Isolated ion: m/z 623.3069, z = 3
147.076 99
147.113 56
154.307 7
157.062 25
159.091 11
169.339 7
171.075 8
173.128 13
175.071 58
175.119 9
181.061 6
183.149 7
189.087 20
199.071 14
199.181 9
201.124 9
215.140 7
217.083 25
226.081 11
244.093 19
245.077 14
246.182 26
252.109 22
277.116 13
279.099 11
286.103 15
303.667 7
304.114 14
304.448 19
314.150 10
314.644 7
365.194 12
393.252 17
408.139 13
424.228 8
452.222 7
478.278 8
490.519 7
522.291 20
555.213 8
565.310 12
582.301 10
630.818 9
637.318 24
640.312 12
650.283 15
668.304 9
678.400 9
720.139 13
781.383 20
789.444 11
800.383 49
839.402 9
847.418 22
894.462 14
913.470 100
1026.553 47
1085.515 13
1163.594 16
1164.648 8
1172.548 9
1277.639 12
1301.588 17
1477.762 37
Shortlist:
#1 SSSESLNHLLYDEFVK (firm, 99%)
PTMs: none
Formula: C83H126N20O29
Calculated monoisotopic mass: 1866.9000 Da
Share of listed intensity explained: 73%
Cleavages seen: 12 of 15
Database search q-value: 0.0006
Residues the ladder does not order: S3-E4, S5-L6
Fragment annotation: 147.076 a2; 147.113 y1; 157.062 b2-18; 173.128 int SL-28; 175.071 b2; 189.087 int SE-28; 199.071 int SE-18; 201.124 int SL; 217.083 int SE; 244.093 b3-18; 245.077 int DE; 246.182 y2; 252.109 int NH; 277.116 int EF; 279.099 int YD; 286.103 int SSE-18; 304.114 int SSE; 365.194 int LNH; 393.252 y3; 408.139 int YDE; 452.222 int SLNH; 478.278 int LNHL; 522.291 y4; 582.301 y9(2+); 630.818 y10-17(2+); 637.318 y5; 800.383 y6; 847.418 y14(2+); 913.470 y7; 1026.553 y8; 1163.594 y9; 1277.639 y10; 1477.762 y12

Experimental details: Origin (species): Homo sapiens. The study tests a T2A self-cleaving peptide and a non-cleavable mutant as matched controls for TurboID proximity labeling, so that the protein of interest is present in both experimental and control setups. It is applied to find interactors of the glucocorticoid receptor and the SARS-CoV-2 nucleocapsid and NSP7 proteins in doxycycline-inducible human cells. Sample details: material: cells; extract: streptavidin pull-down of biotinylated proteins. Digestion was done with trypsin. Note that the instrument was Q Exactive HF. Peaks come from MaxQuant's processed lists, in which most multiply charged fragments are given as 1+.